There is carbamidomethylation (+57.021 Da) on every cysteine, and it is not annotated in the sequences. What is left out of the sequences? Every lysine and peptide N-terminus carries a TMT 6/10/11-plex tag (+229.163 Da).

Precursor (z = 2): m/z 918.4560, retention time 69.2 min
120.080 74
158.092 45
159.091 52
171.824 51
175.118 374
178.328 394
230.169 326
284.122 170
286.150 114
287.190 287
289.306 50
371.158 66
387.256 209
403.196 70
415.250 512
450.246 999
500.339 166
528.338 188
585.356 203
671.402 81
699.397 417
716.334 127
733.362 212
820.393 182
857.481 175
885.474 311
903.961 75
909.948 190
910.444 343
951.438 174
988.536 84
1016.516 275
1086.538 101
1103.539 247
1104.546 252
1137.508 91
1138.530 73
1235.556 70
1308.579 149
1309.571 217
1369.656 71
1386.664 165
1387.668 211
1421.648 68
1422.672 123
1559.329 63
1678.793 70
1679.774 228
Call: GQLGNWMSPADFQR
Reliability: 99%
Modifications: only the fixed ones
Molecular formula: C78[13C]4H123N22[15N]O23S
Calculated mass: 1834.8987 Da
Mass error: -0.7 ppm
Bond coverage: 10 of 13
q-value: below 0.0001
Protein: Phosphoenolpyruvate carboxykinase [GTP], mitochondrial (PCK2, Q16822)
Location: 129-142
Organism: Homo sapiens
Neutral mass: 1834.897 Da
Fragment assignments: 120.080 -> F immonium; 158.092 -> y1-NH3; 159.091 -> W immonium; 175.118 -> y1; 230.169 -> tag ion; 284.122 -> internal PAD; 286.150 -> y2-NH3; 287.190 -> b1; 371.158 -> internal SPAD; 387.256 -> a2; 415.250 -> b2; 450.246 -> y3; 500.339 -> a3; 528.338 -> b3; 585.356 -> b4; 671.402 -> a5; 699.397 -> b5; 716.334 -> y6-NH3; 733.362 -> y6; 820.393 -> y7; 857.481 -> a6; 885.474 -> b6; 909.948 -> prec-NH3²⁺; 910.444 -> prec-NH3²⁺+i; 951.438 -> y8; 1016.516 -> b7; 1103.539 -> b8; 1104.546 -> b8+i; 1137.508 -> y9; 1308.579 -> y11; 1369.656 -> b11-NH3; 1386.664 -> b11; 1387.668 -> b11+i; 1421.648 -> y12

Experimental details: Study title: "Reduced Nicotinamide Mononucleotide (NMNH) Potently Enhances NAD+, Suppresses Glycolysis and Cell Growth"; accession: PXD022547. The sample was sourced from Homo sapiens. Experimental condition: material: cultured cells. Digestion was done with trypsin. The peptide ions were fragmented by HCD; the mass spectrometer was Orbitrap Fusion Lumos.